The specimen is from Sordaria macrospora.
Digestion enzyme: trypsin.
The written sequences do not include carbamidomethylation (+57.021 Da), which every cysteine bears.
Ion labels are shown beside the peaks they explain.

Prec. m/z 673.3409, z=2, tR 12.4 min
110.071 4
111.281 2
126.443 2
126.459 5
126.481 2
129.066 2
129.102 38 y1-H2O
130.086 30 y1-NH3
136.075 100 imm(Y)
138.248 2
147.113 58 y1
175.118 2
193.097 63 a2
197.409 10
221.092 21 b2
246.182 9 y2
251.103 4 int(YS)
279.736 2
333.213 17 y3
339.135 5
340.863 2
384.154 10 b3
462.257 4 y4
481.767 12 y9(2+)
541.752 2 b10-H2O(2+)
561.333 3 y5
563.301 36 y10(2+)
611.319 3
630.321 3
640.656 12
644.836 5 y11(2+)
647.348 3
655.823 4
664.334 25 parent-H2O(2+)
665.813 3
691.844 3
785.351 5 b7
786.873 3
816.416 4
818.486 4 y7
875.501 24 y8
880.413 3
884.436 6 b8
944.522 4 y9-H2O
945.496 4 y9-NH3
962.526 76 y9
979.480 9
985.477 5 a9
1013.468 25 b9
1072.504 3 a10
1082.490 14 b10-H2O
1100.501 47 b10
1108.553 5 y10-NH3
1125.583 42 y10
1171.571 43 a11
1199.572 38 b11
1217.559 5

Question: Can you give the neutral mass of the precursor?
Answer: Multiplying (m/z − 1.00728) by 2 gives a neutral mass of 1344.667 Da.

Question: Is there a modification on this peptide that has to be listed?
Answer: Nope.

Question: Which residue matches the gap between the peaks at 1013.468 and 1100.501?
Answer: The distance between the peaks is 87.033, which fits the residue mass of serine (S), 87.032.

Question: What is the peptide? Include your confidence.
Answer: GYYSGTRVESVK
Conf.: secure, 99%

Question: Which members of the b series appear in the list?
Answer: b2, b3, b7, b8, b9, b10 and b11.